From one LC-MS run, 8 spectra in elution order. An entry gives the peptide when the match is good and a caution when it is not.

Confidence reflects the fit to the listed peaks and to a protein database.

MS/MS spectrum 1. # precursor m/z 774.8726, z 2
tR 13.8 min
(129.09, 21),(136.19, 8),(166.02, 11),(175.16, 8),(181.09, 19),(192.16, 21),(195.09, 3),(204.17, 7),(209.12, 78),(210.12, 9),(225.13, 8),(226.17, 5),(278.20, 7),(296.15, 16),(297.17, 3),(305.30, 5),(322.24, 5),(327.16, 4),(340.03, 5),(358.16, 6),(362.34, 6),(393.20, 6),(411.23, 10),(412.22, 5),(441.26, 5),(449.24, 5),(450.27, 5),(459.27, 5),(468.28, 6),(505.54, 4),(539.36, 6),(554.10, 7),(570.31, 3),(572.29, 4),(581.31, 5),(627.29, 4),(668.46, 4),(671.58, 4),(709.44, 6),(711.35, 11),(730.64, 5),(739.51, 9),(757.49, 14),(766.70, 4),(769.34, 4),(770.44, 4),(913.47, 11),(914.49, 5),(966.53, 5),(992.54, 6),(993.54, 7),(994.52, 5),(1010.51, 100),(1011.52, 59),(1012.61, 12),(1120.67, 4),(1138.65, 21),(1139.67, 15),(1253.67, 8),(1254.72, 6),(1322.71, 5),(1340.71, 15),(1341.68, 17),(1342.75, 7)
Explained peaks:
| m/z | ion |
|---|---|
| 175.16 | y(1) +R |
| 322.24 | y(2) +F |
| 581.31 | y(5) +TAS |
| 668.46 | y(6) +S |
| 769.34 | y(7) +T |
| 913.47 | y(9) +GS |
| 1010.51 | y(10) +P |
| 1138.65 | y(11) +K |
| 1253.67 | y(12) +D |
| 627.29 | y(12)(2+) |
| 1340.71 | y(13) +S |
| 739.51 | y(14)(2+) +H |
| 209.12 | b(2) +AH |
| 296.15 | b(3) +S |
| 411.23 | b(4) +D |
| 539.36 | b(5) +K |
| 305.30 | y(2)-NH3 |
| 992.54 | y(10)-H2O |
| 993.54 | y(10)-NH3 |
| 1120.67 | y(11)-H2O |
| 1322.71 | y(13)-H2O |
| 192.16 | b(2)-NH3 |
| 278.20 | b(3)-H2O |
| 393.20 | b(4)-H2O |
| 181.09 | a(2) |
| 914.49 | y(9) M+1 |
| 994.52 | y(10)-NH3 M+1 |
| 1011.52 | y(10) M+1 |
| 1139.67 | y(11) M+1 |
| 1254.72 | y(12) M+1 |
Hits:
  AHSDKPGSTSTASFR (prob. 99%)
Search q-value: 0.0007
Taxon: Homo sapiens
Cleavage: one end was not made by the enzyme

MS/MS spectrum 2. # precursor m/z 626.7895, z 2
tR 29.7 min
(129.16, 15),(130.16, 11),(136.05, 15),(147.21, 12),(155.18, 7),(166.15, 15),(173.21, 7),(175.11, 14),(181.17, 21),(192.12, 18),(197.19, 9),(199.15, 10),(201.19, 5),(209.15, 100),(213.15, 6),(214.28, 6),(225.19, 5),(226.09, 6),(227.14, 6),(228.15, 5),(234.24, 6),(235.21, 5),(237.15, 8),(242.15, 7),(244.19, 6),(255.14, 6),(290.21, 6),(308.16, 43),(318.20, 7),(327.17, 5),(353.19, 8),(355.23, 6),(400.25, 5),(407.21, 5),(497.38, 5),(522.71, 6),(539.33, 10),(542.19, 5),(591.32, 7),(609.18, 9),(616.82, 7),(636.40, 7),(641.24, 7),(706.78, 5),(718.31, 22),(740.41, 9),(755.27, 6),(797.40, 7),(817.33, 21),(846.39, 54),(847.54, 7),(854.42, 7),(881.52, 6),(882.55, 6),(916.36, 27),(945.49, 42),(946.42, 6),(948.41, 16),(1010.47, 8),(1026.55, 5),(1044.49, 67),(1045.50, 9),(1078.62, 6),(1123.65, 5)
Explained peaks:
| m/z | ion |
|---|---|
| 147.21 | y(1) +K |
| 234.24 | y(2) +S |
| 846.39 | y(7) |
| 945.49 | y(8) +V |
| 1044.49 | y(9) +V |
| 591.32 | y(10)(2+) +H |
| 209.15 | b(2) +AH |
| 308.16 | b(3) +V |
| 407.21 | b(4) +V |
| 948.41 | b(8) |
| 129.16 | y(1)-H2O |
| 1026.55 | y(9)-H2O |
| 192.12 | b(2)-NH3 |
| 290.21 | b(3)-H2O |
| 181.17 | a(2) |
| 636.40 | a(6) |
| 847.54 | y(7) M+1 |
| 946.42 | y(8) M+1 |
| 1045.50 | y(9) M+1 |
Hits:
  AHVVPC(cam)FDASK with a sodium ion in place of a proton (+21.982 Da); the site is not settled (prob. 90%)
Taxon: Homo sapiens

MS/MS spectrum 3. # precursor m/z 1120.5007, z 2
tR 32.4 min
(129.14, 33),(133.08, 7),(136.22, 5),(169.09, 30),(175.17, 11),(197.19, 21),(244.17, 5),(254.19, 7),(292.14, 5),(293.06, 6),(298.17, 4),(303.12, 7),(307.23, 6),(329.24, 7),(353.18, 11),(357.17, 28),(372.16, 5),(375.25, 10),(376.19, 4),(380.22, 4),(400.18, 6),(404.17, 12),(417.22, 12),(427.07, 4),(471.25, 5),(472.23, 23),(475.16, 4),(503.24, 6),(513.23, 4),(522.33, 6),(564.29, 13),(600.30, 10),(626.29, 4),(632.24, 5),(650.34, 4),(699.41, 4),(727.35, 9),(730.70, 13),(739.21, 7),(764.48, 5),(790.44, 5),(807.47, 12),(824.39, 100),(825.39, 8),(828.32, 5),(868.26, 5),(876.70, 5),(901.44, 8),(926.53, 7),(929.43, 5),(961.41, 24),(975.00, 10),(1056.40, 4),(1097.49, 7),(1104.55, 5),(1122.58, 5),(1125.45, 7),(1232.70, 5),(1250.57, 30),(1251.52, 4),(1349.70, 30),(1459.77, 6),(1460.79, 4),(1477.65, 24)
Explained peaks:
| m/z | ion |
|---|---|
| 175.17 | y(1) +R |
| 303.12 | y(2) +Q |
| 417.22 | y(3) +N |
| 564.29 | y(4) +F |
| 727.35 | y(5) +Y |
| 824.39 | y(6) +P |
| 961.41 | y(7) +H |
| 1250.57 | y(9) +EC(cam) |
| 1349.70 | y(10) +V |
| 1477.65 | y(11) +Q |
| 926.53 | y(14)(2+) +VC(cam)N(deam) |
| 975.00 | y(15)(2+) +P |
| 292.14 | b(2) +YK |
| 400.18 | y(3)-NH3 |
| 807.47 | y(6)-NH3 |
| 1104.55 | y(8)-NH3 |
| 1459.77 | y(11)-H2O |
| 372.16 | b(3)-NH3 |
| 471.25 | b(4)-NH3 |
| 825.39 | y(6) M+1 |
| 1460.79 | y(11)-H2O M+1 |
Hits:
  YKPVC(cam)N(deam)QVEC(cam)HPYFNQR (prob. 95%)
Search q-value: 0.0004

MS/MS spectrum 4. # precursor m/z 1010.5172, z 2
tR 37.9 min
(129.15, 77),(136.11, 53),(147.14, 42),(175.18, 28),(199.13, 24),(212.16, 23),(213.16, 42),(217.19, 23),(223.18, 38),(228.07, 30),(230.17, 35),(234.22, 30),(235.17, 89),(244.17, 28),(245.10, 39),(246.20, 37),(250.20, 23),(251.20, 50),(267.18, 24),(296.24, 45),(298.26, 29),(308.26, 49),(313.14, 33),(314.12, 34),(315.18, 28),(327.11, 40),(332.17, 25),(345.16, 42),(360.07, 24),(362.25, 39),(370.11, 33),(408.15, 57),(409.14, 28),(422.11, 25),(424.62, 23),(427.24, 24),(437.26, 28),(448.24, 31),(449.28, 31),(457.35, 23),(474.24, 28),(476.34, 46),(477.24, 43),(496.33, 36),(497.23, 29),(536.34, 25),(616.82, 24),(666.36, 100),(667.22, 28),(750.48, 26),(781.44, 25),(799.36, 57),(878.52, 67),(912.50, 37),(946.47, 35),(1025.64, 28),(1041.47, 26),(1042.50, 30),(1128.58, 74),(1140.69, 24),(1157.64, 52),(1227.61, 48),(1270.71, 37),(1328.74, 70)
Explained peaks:
| m/z | ion |
|---|---|
| 147.14 | y(1) +K |
| 496.33 | y(4) +HIV |
| 1042.50 | y(9) |
| 1157.64 | y(10) +N(deam) |
| 1270.71 | y(11) +I |
| 230.17 | b(2) +TK |
| 345.16 | b(3) +D |
| 474.24 | b(4) +E |
| 750.48 | b(6) +YL |
| 129.15 | y(1)-H2O |
| 228.07 | y(2)-H2O |
| 1025.64 | y(9)-NH3 |
| 1140.69 | y(10)-NH3 |
| 212.16 | b(2)-H2O |
| 213.16 | b(2)-NH3 |
| 327.11 | b(3)-H2O |
| 457.35 | b(4)-NH3 |
| 136.11 | immonium Y |
Hits:
  TKDEYLIN(deam)SQTTEHIVK (prob. 90%)
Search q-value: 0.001
Taxon: Homo sapiens

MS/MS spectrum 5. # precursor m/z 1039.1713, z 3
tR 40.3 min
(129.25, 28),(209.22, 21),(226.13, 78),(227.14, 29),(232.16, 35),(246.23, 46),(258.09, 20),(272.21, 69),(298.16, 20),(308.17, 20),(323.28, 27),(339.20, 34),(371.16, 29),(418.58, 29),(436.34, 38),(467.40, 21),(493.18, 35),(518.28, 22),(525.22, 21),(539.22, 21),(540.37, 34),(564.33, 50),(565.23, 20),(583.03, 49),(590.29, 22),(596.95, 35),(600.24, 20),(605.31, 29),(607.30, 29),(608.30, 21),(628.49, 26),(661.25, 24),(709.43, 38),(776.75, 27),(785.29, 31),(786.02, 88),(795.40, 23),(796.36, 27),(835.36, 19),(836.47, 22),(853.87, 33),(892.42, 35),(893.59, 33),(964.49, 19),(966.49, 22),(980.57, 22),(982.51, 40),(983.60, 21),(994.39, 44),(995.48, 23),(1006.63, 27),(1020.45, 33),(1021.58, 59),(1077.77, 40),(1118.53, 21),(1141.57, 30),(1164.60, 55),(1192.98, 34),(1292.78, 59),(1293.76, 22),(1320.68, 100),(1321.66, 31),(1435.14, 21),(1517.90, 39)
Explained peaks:
| m/z | ion |
|---|---|
| 436.34 | y(3) +C(cam)EK |
| 493.18 | y(4) +G |
| 607.30 | y(5) +N |
| 835.36 | y(7) +PM |
| 892.42 | y(8) +G |
| 1006.63 | y(9) +N |
| 785.29 | y(14)(2+) |
| 628.49 | b(5) |
| 982.51 | b(9) |
| 540.37 | b(10)(2+) +P |
| 596.95 | b(11)(2+) +L |
| 1320.68 | b(12) +Q |
| 709.43 | b(13)(2+) +P |
| 129.25 | y(1)-H2O |
| 258.09 | y(2)-H2O |
| 590.29 | y(5)-NH3 |
| 226.13 | b(2)-H2O |
| 836.47 | b(7)-H2O |
| 964.49 | b(9)-H2O |
| 661.25 | b(18)(3+) or b(12)(2+) |
| 983.60 | b(9) M+1 |
| 1321.66 | b(12) M+1 |
Hits:
  DKVERPEAGPLQPQPPQIQNGPMNGC(cam)EK selected as M+1 (prob. 65%)
  DKVERPEAGPLQPQPPQIQN(deam)GPMNGC(cam)EK (prob. 25%)
Deamidation and a 13C precursor both add about 1 Da.
Taxon: Homo sapiens

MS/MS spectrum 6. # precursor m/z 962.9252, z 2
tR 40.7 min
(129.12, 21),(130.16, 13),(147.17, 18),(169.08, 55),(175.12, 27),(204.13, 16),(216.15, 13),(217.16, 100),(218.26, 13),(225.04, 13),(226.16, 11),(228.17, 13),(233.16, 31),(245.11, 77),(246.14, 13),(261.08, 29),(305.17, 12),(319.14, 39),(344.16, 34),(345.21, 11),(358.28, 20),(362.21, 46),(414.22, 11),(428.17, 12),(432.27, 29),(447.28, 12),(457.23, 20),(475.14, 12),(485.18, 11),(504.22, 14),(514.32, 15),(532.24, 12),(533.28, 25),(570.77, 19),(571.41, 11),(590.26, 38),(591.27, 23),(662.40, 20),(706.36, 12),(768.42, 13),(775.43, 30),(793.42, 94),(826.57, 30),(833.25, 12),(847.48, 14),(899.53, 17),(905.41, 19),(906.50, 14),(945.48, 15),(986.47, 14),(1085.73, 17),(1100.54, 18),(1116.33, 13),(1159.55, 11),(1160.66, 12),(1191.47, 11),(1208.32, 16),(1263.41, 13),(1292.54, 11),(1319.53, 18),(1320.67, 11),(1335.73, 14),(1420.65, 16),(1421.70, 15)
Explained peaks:
| m/z | ion |
|---|---|
| 147.17 | y(1) +K |
| 305.17 | y(3) +SA |
| 591.27 | y(6) +GND |
| 1319.53 | y(12) |
| 1420.65 | y(13) +T |
| 245.11 | b(2) +IM |
| 358.28 | b(3) +L |
| 986.47 | b(8) |
| 1100.54 | b(9) +N |
| 129.12 | y(1)-H2O |
| 217.16 | a(2) |
| 1320.67 | y(12) M+1 |
| 1421.70 | y(13) M+1 |
Hits:
  IMLFTNEDNPHGNDSAK and a sodium ion in place of a proton (+21.982 Da), position not fixed by the fragments (prob. 90%)
Taxon: Homo sapiens

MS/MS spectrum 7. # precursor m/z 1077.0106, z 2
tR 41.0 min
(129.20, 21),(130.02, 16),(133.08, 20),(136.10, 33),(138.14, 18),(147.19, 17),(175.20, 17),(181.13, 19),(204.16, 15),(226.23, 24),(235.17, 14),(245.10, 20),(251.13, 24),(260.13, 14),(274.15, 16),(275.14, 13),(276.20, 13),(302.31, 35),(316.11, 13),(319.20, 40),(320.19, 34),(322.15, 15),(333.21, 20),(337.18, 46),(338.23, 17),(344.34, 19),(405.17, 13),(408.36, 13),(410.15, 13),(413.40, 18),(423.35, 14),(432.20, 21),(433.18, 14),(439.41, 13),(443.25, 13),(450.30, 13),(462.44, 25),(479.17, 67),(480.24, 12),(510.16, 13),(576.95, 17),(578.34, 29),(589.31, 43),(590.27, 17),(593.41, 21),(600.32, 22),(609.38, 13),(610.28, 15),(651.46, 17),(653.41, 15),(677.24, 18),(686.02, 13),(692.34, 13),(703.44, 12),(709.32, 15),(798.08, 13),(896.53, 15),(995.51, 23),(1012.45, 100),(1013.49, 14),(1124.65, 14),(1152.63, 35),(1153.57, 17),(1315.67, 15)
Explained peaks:
| m/z | ion |
|---|---|
| 147.19 | y(1) +K |
| 319.20 | y(3) +GD |
| 479.17 | y(4) +C(cam) |
| 578.34 | y(5) +V |
| 677.24 | y(6) +V |
| 316.11 | b(3) +TDV |
| 600.32 | b(5) +QR |
| 1152.63 | b(10) |
| 576.95 | b(10)(2+) |
| 1315.67 | b(11) +Y |
| 129.20 | y(1)-H2O |
| 245.10 | y(2)-NH3 |
| 896.53 | a(8) |
| 1124.65 | a(10) |
| 136.10 | immonium Y |
| 480.24 | y(4) M+1 |
| 1153.57 | b(10) M+1 |
Hits:
  TDVQRPQVVEYC(cam)VVC(cam)GDK selected as M+1 (prob. 99%)
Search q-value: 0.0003
Taxon: Homo sapiens

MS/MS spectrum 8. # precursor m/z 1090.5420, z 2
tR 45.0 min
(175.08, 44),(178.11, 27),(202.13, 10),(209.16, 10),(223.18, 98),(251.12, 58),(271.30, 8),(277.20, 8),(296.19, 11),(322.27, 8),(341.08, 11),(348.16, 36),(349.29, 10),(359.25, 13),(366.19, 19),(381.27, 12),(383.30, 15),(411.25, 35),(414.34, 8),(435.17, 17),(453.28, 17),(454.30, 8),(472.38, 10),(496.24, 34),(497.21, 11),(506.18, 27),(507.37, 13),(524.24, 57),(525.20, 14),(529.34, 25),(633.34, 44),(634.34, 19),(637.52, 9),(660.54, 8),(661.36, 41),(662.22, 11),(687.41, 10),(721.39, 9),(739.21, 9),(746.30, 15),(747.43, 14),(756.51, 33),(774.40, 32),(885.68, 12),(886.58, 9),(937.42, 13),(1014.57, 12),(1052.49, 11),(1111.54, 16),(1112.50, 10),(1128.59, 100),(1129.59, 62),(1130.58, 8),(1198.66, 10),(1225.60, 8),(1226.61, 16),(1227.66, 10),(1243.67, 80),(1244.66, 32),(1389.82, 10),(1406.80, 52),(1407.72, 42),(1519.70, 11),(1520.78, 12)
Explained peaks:
| m/z | ion |
|---|---|
| 175.08 | y(1) +R |
| 359.25 | y(3) +AI |
| 472.38 | y(4) +L |
| 529.34 | y(5) +G |
| 756.51 | y(7) +QV |
| 1014.57 | y(9) +EE |
| 1128.59 | y(10) +N |
| 1243.67 | y(11) +N(deam) |
| 1406.80 | y(12) +Y |
| 1519.70 | y(13) +L |
| 251.12 | b(2) +HI |
| 366.19 | b(3) +D |
| 453.28 | b(4) +S |
| 524.24 | b(5) +A |
| 661.36 | b(6) +H |
| 774.40 | b(7) +L |
| 937.42 | b(8) +Y |
| 1052.49 | b(9) +N(deam) |
| 1111.54 | y(10)-NH3 |
| 1225.60 | y(11)-H2O |
| 1226.61 | y(11)-NH3 |
| 348.16 | b(3)-H2O |
| 435.17 | b(4)-H2O |
| 506.18 | b(5)-H2O |
| 223.18 | a(2) |
| 496.24 | a(5) |
| 633.34 | a(6) |
| 525.20 | b(5) M+1 |
| 662.22 | b(6) M+1 |
| 1112.50 | y(10)-NH3 M+1 |
| 1129.59 | y(10) M+1 |
| 1227.66 | y(11)-NH3 M+1 |
| 1244.66 | y(11) M+1 |
| 1407.72 | y(12) M+1 |
| 1520.78 | y(13) M+1 |
Hits:
  HIDSAHLYN(deam)NEEQVGLAIR (prob. 90%)
  HIDSAHLYNN(deam)EEQVGLAIR (prob. 5%)
Positional isomers that this scan does not fully resolve.
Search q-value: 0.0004

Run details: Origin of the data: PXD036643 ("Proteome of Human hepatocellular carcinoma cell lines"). Sample organism: Homo sapiens. Proteomic profiling of nine commonly used hepatocellular carcinoma cell lines, with each cell line's digest fractionated by high-pH reversed-phase chromatography into six fractions and analysed by data-dependent LC-MS/MS. The aim is a proteome overview of the cell lines and a spectral library for DIA quantification. The runs here are the six fractions of one replicate of the HCCLM3 cell line. The sample: run type: fraction series; strain: HCCLM3; material: cultured cells; health: hepatocellular carcinoma; medium: DMEM with 10% fetal bovine serum; extract: whole-cell lysate tryptic peptides, high-pH reversed-phase fractionated; fraction: 3. Digestion was done with trypsin. Mass spectrometer Q Exactive HF, fragmentation HCD. MS2 resolution: low (0.5 m/z tolerance).